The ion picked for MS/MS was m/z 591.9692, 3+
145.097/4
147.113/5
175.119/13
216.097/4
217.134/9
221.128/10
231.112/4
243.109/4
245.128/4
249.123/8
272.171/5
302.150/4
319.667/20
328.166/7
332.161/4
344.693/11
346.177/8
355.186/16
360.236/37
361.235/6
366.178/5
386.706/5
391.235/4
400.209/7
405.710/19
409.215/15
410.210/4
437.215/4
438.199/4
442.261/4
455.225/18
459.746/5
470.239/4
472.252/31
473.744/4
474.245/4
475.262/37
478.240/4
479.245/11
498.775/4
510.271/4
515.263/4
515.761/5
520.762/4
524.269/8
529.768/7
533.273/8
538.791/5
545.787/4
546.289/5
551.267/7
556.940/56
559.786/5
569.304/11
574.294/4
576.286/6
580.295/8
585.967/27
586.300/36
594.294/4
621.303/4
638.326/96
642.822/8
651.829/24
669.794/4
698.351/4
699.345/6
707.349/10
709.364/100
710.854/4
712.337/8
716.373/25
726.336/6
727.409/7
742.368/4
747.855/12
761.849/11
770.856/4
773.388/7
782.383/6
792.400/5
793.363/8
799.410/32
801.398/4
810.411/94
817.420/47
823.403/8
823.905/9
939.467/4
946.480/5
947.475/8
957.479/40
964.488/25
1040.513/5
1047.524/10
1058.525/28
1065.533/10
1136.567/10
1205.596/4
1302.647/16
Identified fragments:
y1: 175.119
y3: 360.236
y4: 475.262
y5: 638.326
y5^2: 319.667
y6: 709.364
y6^2: 355.186
y7: 810.411
y7^2: 405.710
y8: 957.479
y8^2: 479.245
y9: 1058.525
y9^2: 529.768
y10: 1205.596
y11: 1302.647
y11^2: 651.829
y14^2: 823.403
b4: 472.252
b5: 569.304
b6: 716.373
b7: 817.420
b7^2: 409.215
b8: 964.488
b9: 1065.533
b9^2: 533.273
b10: 1136.567
y5-NH3: 621.303
y6-H2O^2: 346.177
y7-H2O: 792.400
y8-H2O: 939.467
y8-H2O^2: 470.239
y9-H2O: 1040.513
y9-H2O^2: 520.762
y10-H2O^2: 594.294
y11-H2O^2: 642.822
y12-NH3^2: 707.349
b4-NH3: 455.225
b6-NH3: 699.345
b7-H2O: 799.410
b7-H2O^2: 400.209
b8-H2O: 946.480
b8-H2O^2: 473.744
b9-H2O: 1047.524
b9-H2O^2: 524.269
b10-H2O^2: 559.786
precursor-H2O^3: 585.967
internal TN: 216.097
internal PF-CO: 217.134
internal FT-CO: 221.128
internal FT-H2O: 231.112
internal NQ: 243.109
internal PF: 245.128
internal FT: 249.123
b8-H2O^2+i: 474.245
precursor-H2O^3+i: 586.300
y14^2+i: 823.905
Call: KTNQPFTFTAYDGKR
Confidence: very strong
Chemical formula: C80H120N22O24; Calculated mass: 1772.8846 Da; Precursor error: +0.7 ppm; Explained intensity: 78%; Bond coverage: 11 of 14; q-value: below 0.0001; Measured neutral mass: 1772.886 Da; Order not shown by the fragments: T2-Q4, G13-K14

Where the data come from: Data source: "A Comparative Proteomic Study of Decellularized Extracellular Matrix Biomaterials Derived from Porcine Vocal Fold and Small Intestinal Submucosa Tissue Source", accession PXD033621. Sampled organism(s): Sus scrofa. Conditions of this sample: material: vocal fold; treatment: native (not decellularized). Cleavage enzyme: trypsin. The data come from Orbitrap Fusion.